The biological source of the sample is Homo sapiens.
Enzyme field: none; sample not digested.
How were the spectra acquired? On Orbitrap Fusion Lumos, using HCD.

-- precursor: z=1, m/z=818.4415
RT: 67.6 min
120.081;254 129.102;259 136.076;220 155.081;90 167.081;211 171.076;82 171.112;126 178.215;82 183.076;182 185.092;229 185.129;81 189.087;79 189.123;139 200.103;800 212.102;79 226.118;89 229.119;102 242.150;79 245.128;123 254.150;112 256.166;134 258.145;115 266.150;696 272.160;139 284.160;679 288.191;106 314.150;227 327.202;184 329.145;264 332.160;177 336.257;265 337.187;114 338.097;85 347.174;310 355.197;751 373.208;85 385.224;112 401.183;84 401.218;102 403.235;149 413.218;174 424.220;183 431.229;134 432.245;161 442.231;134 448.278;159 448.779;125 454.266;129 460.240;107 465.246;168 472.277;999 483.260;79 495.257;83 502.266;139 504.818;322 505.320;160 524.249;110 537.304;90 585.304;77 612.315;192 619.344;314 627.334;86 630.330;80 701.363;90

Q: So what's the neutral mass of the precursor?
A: 817.434 Da, which is the difference m/z − 1.00728 multiplied by 1.

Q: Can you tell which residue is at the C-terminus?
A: It is valine (V).

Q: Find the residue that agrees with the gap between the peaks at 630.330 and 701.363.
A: A difference of 71.033 is observed; it matches alanine (A), residue mass 71.037.

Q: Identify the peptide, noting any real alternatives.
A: AQFPSVAV
Certainty: 0.95
Lower-ranked matches: none

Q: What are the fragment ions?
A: 120.081 (imm. F), 171.112 (y2-18), 189.123 (y2), 200.103 (b2), 258.145 (internal SVA), 266.150 (internal PSV-18), 284.160 (internal PSV), 288.191 (y3), 314.150 (internal FPS-18), 332.160 (internal FPS), 347.174 (b3), 355.197 (internal PSVA), 431.229 (internal FPSV), 454.266 (y5-18), 472.277 (y5), 612.315 (b6-18), 619.344 (y6), 630.330 (b6), 701.363 (b7)

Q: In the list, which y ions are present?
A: y2, y3, y5 and y6.

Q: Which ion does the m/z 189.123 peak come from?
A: m/z 189.123 is identified as y2, representing the last 2 residues (AV), charge 1+.

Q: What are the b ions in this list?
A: b2, b3, b6 and b7.